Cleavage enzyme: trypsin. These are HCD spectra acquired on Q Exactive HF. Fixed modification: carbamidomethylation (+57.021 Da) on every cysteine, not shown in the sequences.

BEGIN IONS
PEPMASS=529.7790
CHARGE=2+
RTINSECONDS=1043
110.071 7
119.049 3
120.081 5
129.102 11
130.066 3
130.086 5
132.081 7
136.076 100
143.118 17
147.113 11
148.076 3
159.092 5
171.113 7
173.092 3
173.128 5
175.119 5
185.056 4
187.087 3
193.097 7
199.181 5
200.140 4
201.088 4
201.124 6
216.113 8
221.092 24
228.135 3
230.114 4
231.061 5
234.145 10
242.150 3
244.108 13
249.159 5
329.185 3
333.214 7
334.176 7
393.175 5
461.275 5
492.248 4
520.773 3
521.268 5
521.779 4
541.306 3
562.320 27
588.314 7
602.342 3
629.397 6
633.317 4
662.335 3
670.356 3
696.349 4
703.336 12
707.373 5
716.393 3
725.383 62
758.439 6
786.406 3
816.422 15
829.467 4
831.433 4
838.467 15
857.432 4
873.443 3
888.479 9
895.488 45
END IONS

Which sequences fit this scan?
1) YGIYTQVSK - firm

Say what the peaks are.
129.102 is y1-H2O, 130.086 is y1-NH3, 136.076 is Y immonium, 143.118 is internal GI-CO, 147.113 is y1, 171.113 is internal GI, 193.097 is a2, 200.140 is internal QV-CO, 221.092 is b2, 228.135 is internal QV, 230.114 is internal TQ, 234.145 is y2, 333.214 is y3, 334.176 is b3, 393.175 is internal YTQ, 461.275 is y4, 492.248 is internal YTQV, 520.773 is parent-H2O²⁺, 521.268 is parent-NH3²⁺, 562.320 is y5, 707.373 is y6-H2O, 725.383 is y6, 838.467 is y7, 895.488 is y8

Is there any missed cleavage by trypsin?
Missed cleavages: none.

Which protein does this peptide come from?
coagulation factor Xa (F2P81_002852, A0A6A4TJU9), residues 777 to 785; number of other genes with the same peptide: 1.

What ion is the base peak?
m/z 136.076 = Y immonium; the immonium ion of tyrosine.